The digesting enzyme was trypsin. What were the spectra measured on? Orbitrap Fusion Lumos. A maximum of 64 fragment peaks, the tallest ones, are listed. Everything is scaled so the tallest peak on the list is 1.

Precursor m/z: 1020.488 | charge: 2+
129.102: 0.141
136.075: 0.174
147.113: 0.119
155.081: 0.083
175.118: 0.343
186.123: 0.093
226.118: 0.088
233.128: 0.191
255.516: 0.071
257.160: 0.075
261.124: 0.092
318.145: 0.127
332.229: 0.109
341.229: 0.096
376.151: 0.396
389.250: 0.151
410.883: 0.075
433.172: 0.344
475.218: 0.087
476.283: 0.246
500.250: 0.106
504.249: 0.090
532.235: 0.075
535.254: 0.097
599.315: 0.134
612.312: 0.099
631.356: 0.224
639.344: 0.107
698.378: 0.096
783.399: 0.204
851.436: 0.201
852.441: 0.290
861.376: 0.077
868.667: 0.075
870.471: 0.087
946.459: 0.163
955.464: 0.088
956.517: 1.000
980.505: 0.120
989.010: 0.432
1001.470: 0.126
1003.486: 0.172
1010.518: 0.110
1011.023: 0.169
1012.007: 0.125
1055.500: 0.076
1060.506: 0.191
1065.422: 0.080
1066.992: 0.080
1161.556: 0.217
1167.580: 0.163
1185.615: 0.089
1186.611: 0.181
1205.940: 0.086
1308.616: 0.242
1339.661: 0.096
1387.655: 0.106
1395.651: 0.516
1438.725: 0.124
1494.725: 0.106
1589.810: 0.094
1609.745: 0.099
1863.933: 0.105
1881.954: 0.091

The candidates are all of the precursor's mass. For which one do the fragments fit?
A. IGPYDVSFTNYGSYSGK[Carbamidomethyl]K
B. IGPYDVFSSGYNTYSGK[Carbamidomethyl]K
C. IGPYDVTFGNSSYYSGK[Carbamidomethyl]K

A, IGPYDVSFTNYGSYSGK[Carbamidomethyl]K. Counting the matched b and y ions gives 13 for A, 9 for B and 8 for C.

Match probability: 90%
Explained peaks: 1395.651 (y12) | 376.151 (internal-PYD) | 433.172 (internal-GPYD) | 476.283 (y4) | 1308.616 (y11) | 1161.556 (y10) | 783.399 (y7) | 1060.506 (y9) | 136.075 (Imm-Y) | 946.459 (y8) | 389.250 (y3) | 129.102 (y1-H2O) | 318.145 (internal-GPY) | 147.113 (y1) | 332.229 (y2) | 639.344 (y5) | 1494.725 (y13) | 1609.745 (y14) | 475.218 (internal-PYDV)